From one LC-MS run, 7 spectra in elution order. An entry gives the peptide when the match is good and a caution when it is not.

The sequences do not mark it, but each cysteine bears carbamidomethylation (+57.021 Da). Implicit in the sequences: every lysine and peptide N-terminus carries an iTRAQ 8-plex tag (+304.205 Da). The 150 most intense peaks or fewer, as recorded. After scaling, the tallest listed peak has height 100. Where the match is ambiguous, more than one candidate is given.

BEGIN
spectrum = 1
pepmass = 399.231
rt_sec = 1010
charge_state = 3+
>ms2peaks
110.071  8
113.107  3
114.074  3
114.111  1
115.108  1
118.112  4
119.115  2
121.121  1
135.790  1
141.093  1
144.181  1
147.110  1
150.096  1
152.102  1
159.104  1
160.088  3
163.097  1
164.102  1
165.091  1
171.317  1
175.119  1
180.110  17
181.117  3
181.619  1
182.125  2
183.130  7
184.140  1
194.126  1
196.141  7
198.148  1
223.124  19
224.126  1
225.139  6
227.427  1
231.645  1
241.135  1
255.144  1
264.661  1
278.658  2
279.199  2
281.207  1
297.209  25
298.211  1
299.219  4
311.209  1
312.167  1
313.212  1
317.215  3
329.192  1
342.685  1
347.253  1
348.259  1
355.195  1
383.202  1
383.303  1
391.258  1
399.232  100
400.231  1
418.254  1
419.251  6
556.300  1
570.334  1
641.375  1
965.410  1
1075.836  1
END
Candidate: none found

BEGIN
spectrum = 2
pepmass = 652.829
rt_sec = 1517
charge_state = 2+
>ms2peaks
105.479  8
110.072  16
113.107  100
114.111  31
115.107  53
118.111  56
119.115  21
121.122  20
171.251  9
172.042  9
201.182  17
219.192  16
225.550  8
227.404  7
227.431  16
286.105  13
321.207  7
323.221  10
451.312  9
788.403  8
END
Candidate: not identified

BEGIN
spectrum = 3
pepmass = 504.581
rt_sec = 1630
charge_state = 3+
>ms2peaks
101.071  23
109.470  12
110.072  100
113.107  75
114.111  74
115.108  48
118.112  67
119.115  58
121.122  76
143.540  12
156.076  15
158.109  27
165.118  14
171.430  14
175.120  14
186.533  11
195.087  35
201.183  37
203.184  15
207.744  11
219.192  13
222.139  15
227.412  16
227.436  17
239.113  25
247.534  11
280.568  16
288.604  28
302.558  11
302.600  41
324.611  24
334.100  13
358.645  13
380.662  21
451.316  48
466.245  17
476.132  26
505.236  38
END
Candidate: no confident match

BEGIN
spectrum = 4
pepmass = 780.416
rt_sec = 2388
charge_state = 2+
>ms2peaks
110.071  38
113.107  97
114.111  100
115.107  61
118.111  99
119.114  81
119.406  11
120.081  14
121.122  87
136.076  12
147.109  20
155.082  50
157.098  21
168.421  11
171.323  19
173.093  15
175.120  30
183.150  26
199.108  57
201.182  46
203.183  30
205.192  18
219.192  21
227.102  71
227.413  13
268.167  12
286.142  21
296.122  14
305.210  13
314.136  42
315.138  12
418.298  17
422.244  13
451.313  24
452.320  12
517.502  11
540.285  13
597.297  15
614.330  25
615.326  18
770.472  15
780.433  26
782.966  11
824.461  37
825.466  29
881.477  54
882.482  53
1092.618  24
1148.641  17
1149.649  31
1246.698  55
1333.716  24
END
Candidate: unknown

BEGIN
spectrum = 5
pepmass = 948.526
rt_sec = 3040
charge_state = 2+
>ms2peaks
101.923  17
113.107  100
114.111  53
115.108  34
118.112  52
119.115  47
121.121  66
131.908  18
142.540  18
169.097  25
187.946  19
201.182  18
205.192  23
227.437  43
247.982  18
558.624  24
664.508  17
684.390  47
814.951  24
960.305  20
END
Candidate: not identified

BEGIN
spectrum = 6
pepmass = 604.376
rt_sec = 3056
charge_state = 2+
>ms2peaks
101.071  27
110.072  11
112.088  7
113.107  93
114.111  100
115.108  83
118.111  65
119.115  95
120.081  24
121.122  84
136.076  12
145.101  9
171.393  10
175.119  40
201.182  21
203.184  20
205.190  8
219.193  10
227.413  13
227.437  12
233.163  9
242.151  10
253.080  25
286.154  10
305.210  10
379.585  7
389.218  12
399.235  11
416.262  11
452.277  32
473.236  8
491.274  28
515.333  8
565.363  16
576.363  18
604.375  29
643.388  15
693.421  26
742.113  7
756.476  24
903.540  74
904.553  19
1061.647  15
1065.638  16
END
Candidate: FLQVLQR (prob. 0.80) or something else (prob. 0.20)
Assigned peaks:
| m/z | ion |
|---|---|
| 101.071 | immonium Q |
| 112.088 | immonium R-NH3 |
| 113.107 | tag reporter |
| 114.111 | tag reporter |
| 115.108 | tag reporter |
| 118.111 | tag reporter |
| 119.115 | tag reporter |
| 121.122 | tag reporter |
| 175.119 | y_1 |
| 286.154 | y_2-NH3 |
| 305.210 | whole tag |
| 399.235 | y_3-NH3 |
| 416.262 | y_3 |
| 452.277 | b_1 |
| 515.333 | y_4 |
| 565.363 | b_2 |
| 604.375 | p^2 |
| 643.388 | y_5 |
| 693.421 | b_3 |
| 756.476 | y_6 |

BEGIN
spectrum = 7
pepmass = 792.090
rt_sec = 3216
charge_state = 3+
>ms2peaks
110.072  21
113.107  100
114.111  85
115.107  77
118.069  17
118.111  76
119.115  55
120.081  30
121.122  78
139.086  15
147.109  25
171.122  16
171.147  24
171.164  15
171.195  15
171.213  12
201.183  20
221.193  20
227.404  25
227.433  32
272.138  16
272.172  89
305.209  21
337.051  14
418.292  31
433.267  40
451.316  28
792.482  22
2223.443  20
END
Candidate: no reliable match

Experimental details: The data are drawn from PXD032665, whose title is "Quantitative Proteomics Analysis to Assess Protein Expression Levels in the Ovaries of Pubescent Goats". The sample under study is from Capra hircus. Sample details: strain: Anhui white goat; material: ovary; itraq mix: prepubertal and pubertal ovaries. The enzyme used for digestion was trypsin. These spectra were measured on Q Exactive HF.